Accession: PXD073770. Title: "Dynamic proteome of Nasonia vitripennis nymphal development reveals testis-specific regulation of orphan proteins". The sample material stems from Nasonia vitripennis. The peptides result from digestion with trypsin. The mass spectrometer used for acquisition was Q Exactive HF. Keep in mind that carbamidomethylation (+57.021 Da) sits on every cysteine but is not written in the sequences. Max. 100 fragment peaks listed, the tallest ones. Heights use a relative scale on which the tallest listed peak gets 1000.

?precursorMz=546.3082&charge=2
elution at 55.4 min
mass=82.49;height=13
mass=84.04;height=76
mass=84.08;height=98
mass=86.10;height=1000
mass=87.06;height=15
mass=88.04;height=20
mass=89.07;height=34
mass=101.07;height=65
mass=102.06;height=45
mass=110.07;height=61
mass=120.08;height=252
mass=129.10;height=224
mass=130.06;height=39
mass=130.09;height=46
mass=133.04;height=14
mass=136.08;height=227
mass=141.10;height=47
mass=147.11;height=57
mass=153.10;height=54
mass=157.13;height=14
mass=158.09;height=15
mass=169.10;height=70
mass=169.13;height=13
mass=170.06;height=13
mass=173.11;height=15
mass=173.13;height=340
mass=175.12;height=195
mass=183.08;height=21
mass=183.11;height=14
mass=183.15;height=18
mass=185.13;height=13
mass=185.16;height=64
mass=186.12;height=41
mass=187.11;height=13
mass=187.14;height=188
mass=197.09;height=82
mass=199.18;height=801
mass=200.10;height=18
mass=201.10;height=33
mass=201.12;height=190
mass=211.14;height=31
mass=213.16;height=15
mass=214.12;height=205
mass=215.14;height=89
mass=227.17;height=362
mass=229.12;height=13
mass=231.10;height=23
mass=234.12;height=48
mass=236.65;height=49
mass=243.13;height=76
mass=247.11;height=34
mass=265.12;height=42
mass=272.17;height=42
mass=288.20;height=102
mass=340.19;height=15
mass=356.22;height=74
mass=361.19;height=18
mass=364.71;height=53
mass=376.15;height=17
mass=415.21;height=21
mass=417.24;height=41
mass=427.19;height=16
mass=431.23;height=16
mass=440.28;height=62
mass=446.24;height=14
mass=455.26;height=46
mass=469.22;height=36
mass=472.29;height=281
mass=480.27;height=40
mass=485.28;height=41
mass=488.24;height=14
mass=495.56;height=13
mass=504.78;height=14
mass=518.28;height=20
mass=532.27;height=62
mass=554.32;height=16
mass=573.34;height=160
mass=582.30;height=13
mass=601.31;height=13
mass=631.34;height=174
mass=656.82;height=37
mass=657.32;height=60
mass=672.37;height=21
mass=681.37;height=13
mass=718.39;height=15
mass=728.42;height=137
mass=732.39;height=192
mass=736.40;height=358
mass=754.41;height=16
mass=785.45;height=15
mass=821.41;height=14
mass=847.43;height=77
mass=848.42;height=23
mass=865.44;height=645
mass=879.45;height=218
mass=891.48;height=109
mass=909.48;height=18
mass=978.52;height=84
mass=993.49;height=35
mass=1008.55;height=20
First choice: LLEYTPSLR [secure]
PTMs: none | Molecular formula: C50H82N12O15 | Calculated mass: 1090.6023 Da | Intensity explained: 60% | From protein: Protein kinase domain-containing protein (100117808, A0A7M7M2H8) | Protein positions: 371-379 | Precursor neutral mass: 1090.602 Da
Identified fragments:
mz,ion
84.04,imm E-H2O
86.10,imm L/I
102.06,imm E
136.08,imm Y
158.09,y1-NH3
173.13,int. SL-CO
175.12,y1
183.11,int. SL-H2O
199.18,a2
201.12,int. SL
215.14,int. LE-CO
227.17,b2
236.65,y4²⁺
243.13,int. LE
247.11,int. YT-H2O
265.12,int. YT
288.20,y2
356.22,b3
455.26,y4-NH3
472.29,y4
573.34,y5
718.39,y6-H2O
736.40,y6
847.43,y7-H2O
848.42,y7-NH3
865.44,y7
978.52,y8